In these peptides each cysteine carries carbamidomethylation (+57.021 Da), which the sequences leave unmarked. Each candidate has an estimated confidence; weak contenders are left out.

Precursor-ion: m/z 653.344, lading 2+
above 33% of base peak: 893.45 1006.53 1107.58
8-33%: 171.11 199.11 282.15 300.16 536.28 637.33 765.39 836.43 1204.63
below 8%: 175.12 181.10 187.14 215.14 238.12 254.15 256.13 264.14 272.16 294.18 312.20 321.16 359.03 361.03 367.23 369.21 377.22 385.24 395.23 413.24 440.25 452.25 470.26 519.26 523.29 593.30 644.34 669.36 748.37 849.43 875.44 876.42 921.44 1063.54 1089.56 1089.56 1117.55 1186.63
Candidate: TPTLGAQTPTYR
Posterior probability: 0.99
Mods: none
Chemical formula: C57H92N16O19
Calculated mass: 1304.6725 Da
Matched intensity: 92%
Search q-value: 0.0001
Fragment matches: 893.45 -> y8; 1107.58 -> y10; 1006.53 -> y9; 836.43 -> y7; 765.39 -> y6; 199.11 -> b2; 1204.63 -> y11; 536.28 -> y4; 637.33 -> y5; 171.11 -> a2; 282.15 -> b3-H2O; 300.16 -> b3; 187.14 -> internal TL-CO; 395.23 -> b4-H2O; 644.34 -> p-H2O++; 876.42 -> y8-NH3; 181.10 -> b2-H2O; 1089.56 -> y10-H2O; 369.21 -> internal PTLG; 519.26 -> y4-NH3; 413.24 -> b4; 175.12 -> y1; 385.24 -> a4; 272.16 -> a3; 452.25 -> b5-H2O; 215.14 -> internal TL; 523.29 -> b6-H2O; 748.37 -> y6-NH3; 875.44 -> y8-H2O; 669.36 -> b7; 470.26 -> b5; 440.25 -> internal PTLGA; 1186.63 -> y11-H2O; 321.16 -> y2-NH3

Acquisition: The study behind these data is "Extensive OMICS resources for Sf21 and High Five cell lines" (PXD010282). Species in the dataset: Spodoptera frugiperda and Trichoplusia ni. Peptides were generated by digestion with trypsin. Fragments with a clear isotope pattern were recalculated as singly charged ions.